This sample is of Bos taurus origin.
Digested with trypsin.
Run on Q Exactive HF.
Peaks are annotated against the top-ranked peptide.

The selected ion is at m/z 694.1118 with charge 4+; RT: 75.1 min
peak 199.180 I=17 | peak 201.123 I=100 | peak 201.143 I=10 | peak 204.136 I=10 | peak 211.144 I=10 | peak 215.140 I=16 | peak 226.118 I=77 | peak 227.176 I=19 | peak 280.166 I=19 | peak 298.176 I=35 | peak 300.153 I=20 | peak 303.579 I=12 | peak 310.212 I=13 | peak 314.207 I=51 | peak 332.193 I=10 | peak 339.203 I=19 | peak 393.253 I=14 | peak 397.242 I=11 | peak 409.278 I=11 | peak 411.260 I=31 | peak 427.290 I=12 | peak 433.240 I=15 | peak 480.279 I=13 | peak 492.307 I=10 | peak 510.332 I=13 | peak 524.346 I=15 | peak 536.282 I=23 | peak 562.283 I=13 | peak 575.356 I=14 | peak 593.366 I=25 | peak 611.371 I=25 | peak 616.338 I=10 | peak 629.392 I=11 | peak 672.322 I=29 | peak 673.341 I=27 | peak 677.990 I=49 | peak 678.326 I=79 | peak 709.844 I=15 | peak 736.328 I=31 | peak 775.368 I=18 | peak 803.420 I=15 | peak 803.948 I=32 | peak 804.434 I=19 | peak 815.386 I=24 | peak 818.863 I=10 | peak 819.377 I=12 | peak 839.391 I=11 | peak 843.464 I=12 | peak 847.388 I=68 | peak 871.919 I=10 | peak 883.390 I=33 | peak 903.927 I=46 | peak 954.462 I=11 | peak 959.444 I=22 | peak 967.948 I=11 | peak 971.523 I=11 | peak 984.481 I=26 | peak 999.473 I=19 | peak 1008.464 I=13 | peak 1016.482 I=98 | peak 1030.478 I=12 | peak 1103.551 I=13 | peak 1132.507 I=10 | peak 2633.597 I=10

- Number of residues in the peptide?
  24 residues in total.

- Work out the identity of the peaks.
  199.18 [LL-CO internal] | 201.12 [b2] | 211.14 [IP internal] | 215.14 [LT internal] | 226.12 [PQ internal] | 227.18 [LL internal] | 314.21 [b3] | 339.20 [IPQ internal] | 409.28 [b4-H2O] | 427.29 [b4] | 510.33 [b5-H2O] | 536.28 [y4] | 611.37 [b6-H2O] | 629.39 [b6] | 673.34 [y5] | 677.99 [y17+++] | 678.33 [y17+++ iso1] | 709.84 [y11++] | 775.37 [y12++] | 815.39 [y14-CH4SO++] | 818.86 [y13++] | 847.39 [y14++] | 903.93 [y15++] | 959.44 [y16-NH3++] | 967.95 [y16++] | 984.48 [y17-CH4SO++] | 1016.48 [y17++] | 1103.55 [y9]

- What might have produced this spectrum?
  #1 SLLLTTIPQIGSMEWSETLHNM(+15.99)KK - 99%

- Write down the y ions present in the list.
  y4, y5, y9, y11, y12, y13, y14, y15, y16 and y17.

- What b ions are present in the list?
  b2, b3, b4 and b6.

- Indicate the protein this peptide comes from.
  S-methyl-5'-thioadenosine phosphorylase (MTAP, Q3MHF7), residues 249 to 272.

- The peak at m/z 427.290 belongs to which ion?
  That's b4 at m/z 427.290, in other words the first 4 residues (SLLL), charge 1+.